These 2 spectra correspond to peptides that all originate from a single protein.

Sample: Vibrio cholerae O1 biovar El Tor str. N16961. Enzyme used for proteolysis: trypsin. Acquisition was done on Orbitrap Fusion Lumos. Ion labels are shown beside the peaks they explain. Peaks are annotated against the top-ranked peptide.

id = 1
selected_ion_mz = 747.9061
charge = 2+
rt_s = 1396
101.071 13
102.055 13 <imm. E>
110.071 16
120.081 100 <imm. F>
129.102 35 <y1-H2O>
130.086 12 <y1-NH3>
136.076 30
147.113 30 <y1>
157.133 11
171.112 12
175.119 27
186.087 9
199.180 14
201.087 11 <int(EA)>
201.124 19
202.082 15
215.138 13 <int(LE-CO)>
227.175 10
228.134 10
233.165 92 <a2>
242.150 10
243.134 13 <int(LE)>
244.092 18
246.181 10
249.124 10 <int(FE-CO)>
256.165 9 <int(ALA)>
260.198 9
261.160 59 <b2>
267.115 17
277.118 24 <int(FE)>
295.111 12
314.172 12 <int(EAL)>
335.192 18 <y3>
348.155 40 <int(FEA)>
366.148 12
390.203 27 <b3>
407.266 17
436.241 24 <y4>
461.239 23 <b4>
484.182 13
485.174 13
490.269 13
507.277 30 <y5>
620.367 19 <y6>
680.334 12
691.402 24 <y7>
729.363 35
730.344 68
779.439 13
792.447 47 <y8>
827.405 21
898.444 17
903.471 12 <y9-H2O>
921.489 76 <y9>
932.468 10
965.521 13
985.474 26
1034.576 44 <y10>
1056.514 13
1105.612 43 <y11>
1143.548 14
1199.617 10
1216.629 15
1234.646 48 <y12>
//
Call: IFEALETALATSTK, secure

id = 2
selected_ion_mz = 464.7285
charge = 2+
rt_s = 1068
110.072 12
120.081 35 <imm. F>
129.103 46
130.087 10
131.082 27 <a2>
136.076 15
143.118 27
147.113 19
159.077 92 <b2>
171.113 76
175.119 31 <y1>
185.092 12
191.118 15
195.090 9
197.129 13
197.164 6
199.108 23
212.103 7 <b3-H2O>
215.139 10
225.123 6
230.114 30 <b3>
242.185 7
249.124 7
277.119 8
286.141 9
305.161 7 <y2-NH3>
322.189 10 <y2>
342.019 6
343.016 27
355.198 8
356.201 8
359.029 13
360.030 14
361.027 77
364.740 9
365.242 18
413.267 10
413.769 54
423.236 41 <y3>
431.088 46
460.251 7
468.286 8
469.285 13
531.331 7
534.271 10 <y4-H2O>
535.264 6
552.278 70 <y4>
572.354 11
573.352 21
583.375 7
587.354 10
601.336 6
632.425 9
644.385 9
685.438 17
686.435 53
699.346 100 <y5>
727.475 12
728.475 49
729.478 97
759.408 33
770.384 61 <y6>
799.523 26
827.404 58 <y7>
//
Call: TGAFETFR, secure

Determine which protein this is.
Transcription termination/antitermination protein NusA (nusA, Q9KU81).

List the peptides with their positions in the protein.
IFEALETALATSTK (23-36), TGAFETFR (53-60).

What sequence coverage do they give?
4% of the sequence (22 out of 495 residues).